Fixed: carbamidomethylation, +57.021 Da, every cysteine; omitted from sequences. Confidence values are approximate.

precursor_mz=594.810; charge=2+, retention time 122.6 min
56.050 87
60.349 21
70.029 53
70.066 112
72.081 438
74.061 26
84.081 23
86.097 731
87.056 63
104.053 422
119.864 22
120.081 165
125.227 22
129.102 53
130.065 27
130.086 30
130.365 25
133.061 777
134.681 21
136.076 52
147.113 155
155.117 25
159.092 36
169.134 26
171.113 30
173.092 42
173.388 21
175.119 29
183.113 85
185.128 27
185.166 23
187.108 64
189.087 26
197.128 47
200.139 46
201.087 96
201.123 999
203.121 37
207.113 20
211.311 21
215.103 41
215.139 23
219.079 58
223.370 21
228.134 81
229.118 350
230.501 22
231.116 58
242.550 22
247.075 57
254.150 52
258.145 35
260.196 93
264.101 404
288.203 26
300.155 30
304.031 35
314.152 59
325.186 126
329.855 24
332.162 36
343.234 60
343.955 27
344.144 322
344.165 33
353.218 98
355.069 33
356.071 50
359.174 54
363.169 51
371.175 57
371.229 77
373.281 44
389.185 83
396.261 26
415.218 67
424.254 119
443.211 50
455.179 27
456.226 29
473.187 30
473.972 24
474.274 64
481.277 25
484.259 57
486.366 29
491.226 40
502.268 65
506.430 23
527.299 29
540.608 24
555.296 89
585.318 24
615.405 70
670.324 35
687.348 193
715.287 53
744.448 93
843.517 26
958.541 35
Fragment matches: {"133.061": "y1", "264.101": "y2", "363.169": "y3", "491.226": "y5", "687.348": "y7", "219.079": "b2", "332.162": "b3", "389.185": "b4", "502.268": "b5", "247.075": "y2-17", "670.324": "y7-17", "314.152": "b3-18", "371.175": "b4-18", "484.259": "b5-18", "474.274": "a5", "169.134": "internal PV-28", "171.113": "internal LG", "183.113": "internal SL-18", "197.128": "internal PV", "201.123": "internal SL", "203.121": "internal VM-28", "228.134": "internal VGA", "231.116": "internal VM", "254.150": "internal PVG", "258.145": "internal SLG", "325.186": "internal PVGA", "359.174": "internal GAVM", "371.229": "internal SLGL", "424.254": "internal PVGAV", "555.296": "internal PVGAVM", "70.066": "P immonium", "72.081": "V immonium", "86.097": "L/I immonium", "87.056": "N immonium", "104.053": "M immonium"}
Suggested sequence: MSLGLPVGAVMN - 0.99
Chemical formula: C51H89N13O15S2
Share of listed intensity explained: 63%
Bond coverage: 8 of 11
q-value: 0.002
Protein: Large subunit ribosomal protein L23 (CNAG_01976, J9W225)
Precursor neutral mass: 1187.605 Da
Residues the ladder does not order: M1-S2, P6-V7, G8-A9

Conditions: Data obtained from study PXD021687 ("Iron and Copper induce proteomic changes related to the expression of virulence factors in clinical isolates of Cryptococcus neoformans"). The sample comes from Cryptococcus neoformans VNI. The sample: strain: clinical isolate 2807 (VNI); material: cytoplasmic protein extract of yeast cells; medium: minimal medium. Protein cleavage by trypsin. Spectrometer: Q Exactive HF.